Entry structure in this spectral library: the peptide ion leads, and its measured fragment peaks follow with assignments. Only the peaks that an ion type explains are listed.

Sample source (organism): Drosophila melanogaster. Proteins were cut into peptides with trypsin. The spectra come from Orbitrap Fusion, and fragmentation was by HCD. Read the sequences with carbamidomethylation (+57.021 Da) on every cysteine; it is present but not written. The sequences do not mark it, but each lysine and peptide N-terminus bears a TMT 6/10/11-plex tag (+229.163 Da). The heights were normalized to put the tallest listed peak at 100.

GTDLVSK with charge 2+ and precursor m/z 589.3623
891.5335/5 <y6>; 802.4512/9 <b6>; 790.4856/6 <y5>; 784.4346/3 <b6-H2O>; 774.4520/2 <a6>; 773.4584/2 <y5-NH3>; 715.4182/28 <b5>; 687.4243/11 <a5>
675.4597/24 <y4>; 616.3497/35 <b4>; 580.3550/3 <parent-H2O(2+)>; 562.3758/15 <y3>; 503.2659/78 <b3>; 463.3073/36 <y2>; 388.2385/7 <b2>; 376.2751/30 <y1>
360.2438/6 <a2>; 287.1906/8 <b1>; 259.1962/4 <a1>; 230.1696/100 <tag ion>
Assignment confidence: 99%

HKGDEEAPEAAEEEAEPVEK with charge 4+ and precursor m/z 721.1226
1225.6456/16 <b7>; 862.4351/31 <b12(2+) M+1>; 861.9378/25 <b12(2+)>; 797.4111/16 <b11(2+)>; 762.3973/38 <b10(2+) M+1>; 761.8984/31 <b10(2+)>; 726.8778/41 <b9(2+) M+1>; 726.3760/29 <b9(2+)>
701.4377/73 <y4>; 613.8313/46 <b7(2+) M+1>; 613.3314/44 <b7(2+)>; 577.8116/40 <b6(2+)>; 508.2666/18 <b10(3+)>; 505.3147/28 <y2>; 448.7694/14 <b4(2+)>; 409.2248/27 <b7(3+)>
376.2747/59 <y1>; 351.2227/17 <y4(2+)>; 298.1384/14 <internal-EAP>; 230.1697/100 <tag ion>
Assignment confidence: 99%

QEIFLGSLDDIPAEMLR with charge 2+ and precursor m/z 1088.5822
2002.0245/11 <b16>; 1429.7230/13 <y13>; 1348.6973/31 <b10 M+1>; 1347.6948/25 <b10>; 1317.6481/29 <y12 M+1>; 1316.6462/22 <y12>; 944.4860/36 <y8>; 860.5066/30 <b5>
829.4585/98 <y7>; 747.4234/70 <b4>; 716.3769/25 <y6>; 600.3558/63 <b3>; 572.3620/29 <a3>; 487.2711/100 <b2>; 459.2775/19 <a2>; 419.2426/50 <y3>
358.2281/46 <b1>; 330.2332/24 <a1>; 298.1395/36 <internal-PAE>; 271.1759/9 <y2-NH3>; 230.1696/93 <tag ion>; 211.1444/11 <internal-IP>; 201.0871/10 <internal-AE>; 175.1187/81 <y1>
169.0972/14 <internal-PA>; 158.0923/12 <y1-NH3>; 120.0808/35 <Imm-F>
Assignment confidence: 99%

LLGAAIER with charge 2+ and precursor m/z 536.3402
768.5157/12 <b6>; 729.4244/25 <y7>; 655.4338/67 <b5>; 627.4413/7 <a5>; 616.3410/14 <y6>; 584.3961/39 <b4>; 513.3589/12 <b3>; 456.3387/12 <b2>
343.2537/25 <b1>; 315.2591/11 <a1>; 313.1860/9 <internal-LGAA>; 304.1618/8 <y2>; 287.1348/13 <y2-NH3>; 230.1696/100 <tag ion>; 175.1187/80 <y1>; 158.0923/11 <y1-NH3>
112.0869/9 <Imm-R-NH3>
Assignment confidence: 99%

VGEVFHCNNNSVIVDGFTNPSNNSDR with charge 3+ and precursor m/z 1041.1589
1536.7119/27 <y14 M+1>; 1535.7064/20 <y14>; 1423.6259/32 <y13 M+1>; 1422.6254/27 <y13>; 1323.5520/32 <y12>; 1209.5299/55 <y11 M+1>; 1208.5273/44 <y11>; 1004.4383/19 <y9>
903.3884/14 <y8>; 898.4963/40 <b6>; 870.5047/10 <a6>; 789.3462/43 <y7>; 784.8805/10 <b12-H2O(2+)>; 772.3196/16 <y7-NH3>; 761.4384/94 <b5>; 744.3497/17 <b11(2+)>
735.3442/34 <b11-H2O(2+)>; 733.4446/15 <a5>; 700.8328/23 <b10(2+)>; 643.8125/25 <b9(2+)>; 635.2990/11 <b9-NH3(2+)>; 614.3694/49 <b4>; 586.7902/20 <b8(2+)>; 586.3772/9 <a4>
529.7674/16 <b7(2+)>; 515.3016/57 <b3>; 503.1671/8 <internal-CNNN>; 449.7536/14 <b6(2+)>; 329.2382/20 <b1>; 301.2432/17 <a1>; 272.1232/8 <internal-VDG>; 230.1696/47 <tag ion>
175.1188/65 <y1>; 133.0427/11 <Imm-C(cam)>; 120.0807/13 <Imm-F>; 110.0711/100 <Imm-H>
Assignment confidence: 99%